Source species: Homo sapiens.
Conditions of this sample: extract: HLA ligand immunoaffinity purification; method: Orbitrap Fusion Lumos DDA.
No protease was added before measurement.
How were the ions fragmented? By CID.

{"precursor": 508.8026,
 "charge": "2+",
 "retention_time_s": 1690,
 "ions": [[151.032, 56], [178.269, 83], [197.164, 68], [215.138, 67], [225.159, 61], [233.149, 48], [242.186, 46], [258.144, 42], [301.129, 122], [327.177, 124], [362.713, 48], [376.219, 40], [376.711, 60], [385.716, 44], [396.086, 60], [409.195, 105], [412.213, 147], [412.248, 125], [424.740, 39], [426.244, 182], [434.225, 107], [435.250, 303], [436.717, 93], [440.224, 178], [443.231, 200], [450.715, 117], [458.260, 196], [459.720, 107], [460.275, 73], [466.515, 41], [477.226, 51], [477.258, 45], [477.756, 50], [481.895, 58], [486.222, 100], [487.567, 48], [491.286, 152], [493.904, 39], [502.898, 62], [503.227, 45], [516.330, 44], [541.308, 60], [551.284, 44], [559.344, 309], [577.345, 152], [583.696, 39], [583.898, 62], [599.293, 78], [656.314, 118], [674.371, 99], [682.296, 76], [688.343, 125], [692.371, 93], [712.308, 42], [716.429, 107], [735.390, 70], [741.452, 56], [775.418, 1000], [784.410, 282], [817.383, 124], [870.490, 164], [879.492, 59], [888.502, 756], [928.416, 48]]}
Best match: KITDVALEK [98%]
Modified residues: none
Molecular formula: C45H81N11O15
Calculated monoisotopic mass: 1015.5914 Da
Explained intensity: 37%
Bond coverage: 7 of 8
Source protein: F-box/LRR-repeat protein 5 (FBXL5, Q9UKA1)
Residues: 395-403
Protein's organism: Homo sapiens
Peaks accounted for:
y(4) 460.275
y(5) +V 559.344
y(6) +D 674.371
y(7) +T 775.418
y(8) +I 888.502
b(2) +KI 242.186
b(4) +TD 458.260
b(7) +VAL 741.452
b(8) +E 870.490
y(2)-H2O 258.144
b(2)-NH3 225.159
b(7)-NH3++ 362.713